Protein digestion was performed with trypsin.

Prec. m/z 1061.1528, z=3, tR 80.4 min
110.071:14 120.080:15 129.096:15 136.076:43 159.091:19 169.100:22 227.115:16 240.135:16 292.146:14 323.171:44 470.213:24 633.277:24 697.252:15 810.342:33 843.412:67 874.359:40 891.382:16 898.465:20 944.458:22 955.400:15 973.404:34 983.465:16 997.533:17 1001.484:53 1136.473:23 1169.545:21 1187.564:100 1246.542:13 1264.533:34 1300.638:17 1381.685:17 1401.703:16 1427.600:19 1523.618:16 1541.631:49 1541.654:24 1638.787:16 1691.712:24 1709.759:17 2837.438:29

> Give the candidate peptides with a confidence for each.
#1 EEDWHLYYQYNPAATIWGTPLYWGHA, 0.99

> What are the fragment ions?
y2: 227.115
y4: 470.213
y5: 633.277
y7: 843.412
y8: 944.458
y9: 1001.484
y10: 1187.564
y11: 1300.638
y12: 1401.703
b5: 697.252
b6: 810.342
b7: 973.404
b8: 1136.473
b9: 1264.533
b10: 1427.600
b11: 1541.631
y9-H2O: 983.465
y10-H2O: 1169.545
b7-H2O: 955.400
b11-H2O: 1523.618
b13-H2O: 1691.712
internal-PAA: 240.135
imm(H): 110.071
imm(Y): 136.076
imm(W): 159.091

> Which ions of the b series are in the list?
b5, b6, b7, b8, b9, b10 and b11.

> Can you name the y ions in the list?
y2, y4, y5, y7, y8, y9, y10, y11 and y12.

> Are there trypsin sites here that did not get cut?
None present.

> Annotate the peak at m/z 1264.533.
The peak at m/z 1264.533 is the ion b9, which here means the first 9 residues (EEDWHLYYQ), charge 1+.